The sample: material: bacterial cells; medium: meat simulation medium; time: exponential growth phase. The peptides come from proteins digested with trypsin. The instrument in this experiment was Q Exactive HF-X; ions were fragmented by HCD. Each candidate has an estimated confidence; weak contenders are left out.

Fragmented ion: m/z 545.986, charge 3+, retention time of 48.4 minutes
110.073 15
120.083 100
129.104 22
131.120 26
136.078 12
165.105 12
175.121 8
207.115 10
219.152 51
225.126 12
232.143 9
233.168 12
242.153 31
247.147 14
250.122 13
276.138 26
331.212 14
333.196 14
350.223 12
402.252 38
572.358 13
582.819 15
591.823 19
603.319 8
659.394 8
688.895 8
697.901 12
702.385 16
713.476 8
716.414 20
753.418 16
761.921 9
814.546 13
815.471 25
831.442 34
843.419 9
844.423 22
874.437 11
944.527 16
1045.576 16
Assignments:
175.121,y1 +R
232.143,y2 +G
331.212,y3 +V
402.252,y4 +A
572.358,y6 +GL
659.394,y7 +S
716.414,y8 +G
831.442,y9 +N[Deamidated]
944.527,y10 +L
1045.576,y11 +T
591.823,y12^2 +H
697.901,y14^2 +LV
242.153,b2 +LQ
582.819,y12-H2O^2
688.895,y14-H2O^2
753.418,y15-NH3^2
225.126,b2-NH3
350.223,int LVH
110.073,imm. H
Plausible peptides:
#1 LQLVHTLN[Deamidated]GSGLAVGR (99%)
Mods: deamidation on N8 | Formula: C71H122N22O22 | Calculated mass: 1634.9104 Da | Share of listed intensity explained: 42% | Bond coverage: 12 of 15 | Observed mass: 1634.936 Da | Order taken from the database: L1-Q2, L3-V4, G11-L12